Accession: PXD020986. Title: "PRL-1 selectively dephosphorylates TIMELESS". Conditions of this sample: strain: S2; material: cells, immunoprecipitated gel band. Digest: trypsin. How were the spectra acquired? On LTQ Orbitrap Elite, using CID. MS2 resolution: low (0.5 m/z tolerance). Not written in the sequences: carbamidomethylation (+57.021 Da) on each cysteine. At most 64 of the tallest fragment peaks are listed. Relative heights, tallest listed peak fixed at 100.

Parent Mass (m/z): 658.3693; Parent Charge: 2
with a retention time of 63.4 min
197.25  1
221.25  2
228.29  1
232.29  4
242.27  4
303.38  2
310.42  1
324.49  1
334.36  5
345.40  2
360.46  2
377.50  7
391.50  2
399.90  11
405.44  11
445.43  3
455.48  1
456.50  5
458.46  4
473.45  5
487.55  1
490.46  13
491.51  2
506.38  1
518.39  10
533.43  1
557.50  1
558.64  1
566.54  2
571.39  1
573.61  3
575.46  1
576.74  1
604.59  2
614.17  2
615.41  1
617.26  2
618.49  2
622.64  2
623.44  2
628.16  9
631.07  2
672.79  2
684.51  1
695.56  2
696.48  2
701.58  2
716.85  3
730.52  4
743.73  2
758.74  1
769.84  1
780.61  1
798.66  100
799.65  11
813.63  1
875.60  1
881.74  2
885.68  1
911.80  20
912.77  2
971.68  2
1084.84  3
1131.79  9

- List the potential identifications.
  {"ALGYLPQDLIGR": "almost certain, 99%"}

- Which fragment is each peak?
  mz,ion
232.29,y_2+
458.46,y_4+
573.61,y_5+
798.66,y_7+
399.90,y_7++
911.80,y_8+
456.50,y_8++
1131.79,y_10+
242.27,b_3+
405.44,b_4+
518.39,b_5+
971.68,b_9+
1084.84,b_10+
614.17,y_11-H2O++
377.50,a_4+
490.46,a_5+
799.65,y_7+ isotope
912.77,y_8+ isotope

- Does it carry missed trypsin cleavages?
  It has none.

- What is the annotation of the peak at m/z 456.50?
  m/z 456.50 is labelled y_8++, which refers to the last 8 residues (LPQDLIGR), charge 2+.

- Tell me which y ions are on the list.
  y2, y4, y5, y7, y8 and y10.

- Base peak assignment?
  The peak at m/z 798.66 is y_7+: the last 7 residues (PQDLIGR), charge 1+.